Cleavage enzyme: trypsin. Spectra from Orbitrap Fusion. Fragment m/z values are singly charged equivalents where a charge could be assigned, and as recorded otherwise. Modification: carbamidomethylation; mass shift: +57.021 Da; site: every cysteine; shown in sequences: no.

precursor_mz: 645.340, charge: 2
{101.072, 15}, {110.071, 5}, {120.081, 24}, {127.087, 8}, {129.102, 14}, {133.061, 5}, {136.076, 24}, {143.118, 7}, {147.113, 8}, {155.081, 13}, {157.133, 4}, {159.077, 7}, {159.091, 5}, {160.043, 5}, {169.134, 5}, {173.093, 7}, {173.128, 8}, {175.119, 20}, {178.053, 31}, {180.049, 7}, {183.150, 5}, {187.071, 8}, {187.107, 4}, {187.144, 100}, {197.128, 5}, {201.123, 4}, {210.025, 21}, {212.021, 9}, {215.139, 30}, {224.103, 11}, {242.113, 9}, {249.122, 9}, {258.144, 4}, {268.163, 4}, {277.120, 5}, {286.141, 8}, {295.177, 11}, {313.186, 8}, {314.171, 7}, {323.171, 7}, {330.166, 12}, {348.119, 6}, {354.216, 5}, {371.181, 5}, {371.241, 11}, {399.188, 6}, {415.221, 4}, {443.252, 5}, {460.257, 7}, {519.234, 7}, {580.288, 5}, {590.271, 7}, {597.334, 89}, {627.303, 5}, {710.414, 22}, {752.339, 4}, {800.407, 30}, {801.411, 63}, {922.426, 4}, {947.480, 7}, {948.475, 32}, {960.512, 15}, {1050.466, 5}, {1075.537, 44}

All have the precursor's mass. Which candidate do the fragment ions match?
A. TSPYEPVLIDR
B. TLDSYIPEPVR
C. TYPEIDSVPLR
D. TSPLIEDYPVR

The answer is B. For the b and y ions, the match counts are 2 for A, 8 for B, 1 for C and 3 for D.

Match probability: 99%
Annotation: y(1) at 175.119; y(3) at 371.241; y(5) at 597.334; y(6) at 710.414; y(8) at 960.512; y(9) at 1075.537; b(2) at 215.139; b(3) at 330.166; y(3)-NH3 at 354.216; b(2)-H2O at 197.128; b(4)-H2O at 399.188; a(2) at 187.144; imm. Y at 136.076